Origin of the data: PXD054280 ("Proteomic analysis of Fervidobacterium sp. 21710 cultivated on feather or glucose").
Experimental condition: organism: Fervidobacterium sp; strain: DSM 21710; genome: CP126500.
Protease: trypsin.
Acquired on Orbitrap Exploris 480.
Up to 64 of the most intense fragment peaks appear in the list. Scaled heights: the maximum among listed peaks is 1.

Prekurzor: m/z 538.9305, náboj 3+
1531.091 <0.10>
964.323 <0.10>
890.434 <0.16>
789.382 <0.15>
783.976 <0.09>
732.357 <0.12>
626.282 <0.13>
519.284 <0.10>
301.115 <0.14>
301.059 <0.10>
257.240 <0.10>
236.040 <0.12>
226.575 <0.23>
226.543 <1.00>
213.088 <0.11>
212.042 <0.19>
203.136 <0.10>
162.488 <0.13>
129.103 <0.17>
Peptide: PDQGVEVTGHFETAK
P(correct): 90%
Calculated mass: 1613.7686 Da
Mass error: +0.7 ppm
Share of listed intensity explained: 25%
Cleavages seen: 5 of 14
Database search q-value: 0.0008
From protein: Inter-alpha-trypsin inhibitor heavy chain H4 (ITIH4, Q3T052)
Position in protein: 749-763
Cleavage: one end was not made by the enzyme
Stretches of unproven order: P1-D2, Q3-E6, H10-K15
Labelled peaks: y1-18 at 129.103; b2 at 213.088; b6 at 626.282; y6 at 732.357; y7 at 789.382; y8 at 890.434